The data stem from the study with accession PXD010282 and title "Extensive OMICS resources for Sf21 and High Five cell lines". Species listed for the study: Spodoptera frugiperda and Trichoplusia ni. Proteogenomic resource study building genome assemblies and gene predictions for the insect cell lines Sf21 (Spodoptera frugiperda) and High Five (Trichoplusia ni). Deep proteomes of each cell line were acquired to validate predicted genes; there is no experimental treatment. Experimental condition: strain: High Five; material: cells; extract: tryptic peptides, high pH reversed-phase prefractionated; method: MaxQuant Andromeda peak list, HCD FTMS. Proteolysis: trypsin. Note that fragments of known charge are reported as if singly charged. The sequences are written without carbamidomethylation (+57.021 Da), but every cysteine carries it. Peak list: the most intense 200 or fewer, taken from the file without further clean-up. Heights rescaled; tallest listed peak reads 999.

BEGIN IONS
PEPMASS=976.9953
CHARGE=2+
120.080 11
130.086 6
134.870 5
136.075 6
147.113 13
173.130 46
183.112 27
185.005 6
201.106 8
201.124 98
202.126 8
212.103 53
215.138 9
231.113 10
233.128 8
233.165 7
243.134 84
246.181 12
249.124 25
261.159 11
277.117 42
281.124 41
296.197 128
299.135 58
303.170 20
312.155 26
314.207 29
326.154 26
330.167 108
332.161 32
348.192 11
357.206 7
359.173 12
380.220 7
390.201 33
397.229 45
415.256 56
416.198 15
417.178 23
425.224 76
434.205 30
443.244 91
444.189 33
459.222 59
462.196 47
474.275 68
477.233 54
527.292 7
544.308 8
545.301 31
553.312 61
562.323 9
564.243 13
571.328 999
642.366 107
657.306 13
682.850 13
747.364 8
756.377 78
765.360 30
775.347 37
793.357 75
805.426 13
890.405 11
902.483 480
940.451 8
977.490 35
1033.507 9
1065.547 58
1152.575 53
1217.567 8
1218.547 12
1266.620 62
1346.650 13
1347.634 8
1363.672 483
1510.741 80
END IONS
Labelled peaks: y1 +K at 147.113, y2 +V at 246.181, y4 +PM at 474.275, y5 +P at 571.328, y6 +A at 642.366, y7 +Y at 805.426, y8 +P at 902.483, y9 +Y at 1065.547, y10 +S at 1152.575, y11 +N at 1266.620, y12 +P at 1363.672, y13 +F at 1510.741, b2 +LS at 201.124, b3 +L at 314.207, y1-17 at 130.086, y12-17 at 1346.650, y13-17(2+) at 747.364, b2-18 at 183.112, b3-18 at 296.197, b9-18 at 1033.507, a2 at 173.130, int(PN) at 212.103, int(LE-28) at 215.138, int(LE) at 243.134, int(EF-28) at 249.124, int(EF) at 277.117, int(PNS-18) at 281.124, int(PNS) at 299.135, int(SLE-18) at 312.155, int(PPM) at 326.154, int(SLE) at 330.167, int(PYA) at 332.161, int(FPN) at 359.173, int(LEF) at 390.201, int(PPMV) at 425.224, int(PNSY) at 462.196, int(SLEF) at 477.233, int(PYAPPM) at 657.306, immonium F at 120.080, immonium Y at 136.075, b2+i at 202.126
Suggested sequence: LSLEFPNSYPYAPPMVK
Match confidence: near certain
PTMs: none | Molecular formula: C93H137N19O25S | Precursor mass error: +0.3 ppm | Matched intensity: 80% | Backbone bonds with an ion: 14 of 16 | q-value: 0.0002 | Observed mass: 1951.976 Da | Order not fixed by the main ion series: L1-S2, P14-M15